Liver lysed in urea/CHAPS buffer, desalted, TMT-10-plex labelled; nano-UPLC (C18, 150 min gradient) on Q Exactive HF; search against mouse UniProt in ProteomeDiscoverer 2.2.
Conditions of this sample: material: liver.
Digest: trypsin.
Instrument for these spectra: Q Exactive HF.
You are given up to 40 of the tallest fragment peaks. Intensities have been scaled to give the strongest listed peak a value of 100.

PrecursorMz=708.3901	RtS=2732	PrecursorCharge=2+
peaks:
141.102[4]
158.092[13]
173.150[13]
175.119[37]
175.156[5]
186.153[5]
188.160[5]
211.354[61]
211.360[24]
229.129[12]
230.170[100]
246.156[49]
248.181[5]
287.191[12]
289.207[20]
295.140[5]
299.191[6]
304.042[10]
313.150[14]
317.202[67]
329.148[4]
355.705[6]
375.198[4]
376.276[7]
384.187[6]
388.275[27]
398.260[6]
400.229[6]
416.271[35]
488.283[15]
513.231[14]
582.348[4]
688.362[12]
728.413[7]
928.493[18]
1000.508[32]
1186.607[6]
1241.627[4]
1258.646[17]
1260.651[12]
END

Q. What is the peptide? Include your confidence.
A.
* [+229.1629]-SVPSQAEIEAR	near certain

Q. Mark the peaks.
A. 158.092 is y1-NH3, 175.119 is y1, 229.129 is y2-NH3, 230.170 is cleaved tag, 246.156 is y2, 289.207 is a1, 295.140 is internal PSQ-H2O, 313.150 is internal PSQ, 317.202 is b1, 329.148 is internal QAE, 375.198 is y3, 384.187 is internal PSQA, 388.275 is a2, 398.260 is b2-H2O, 416.271 is b2, 488.283 is y4, 513.231 is internal PSQAE, 582.348 is b4-H2O, 688.362 is y6, 728.413 is b5, 928.493 is b7, 1000.508 is y9

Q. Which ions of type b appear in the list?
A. b1, b2, b5 and b7.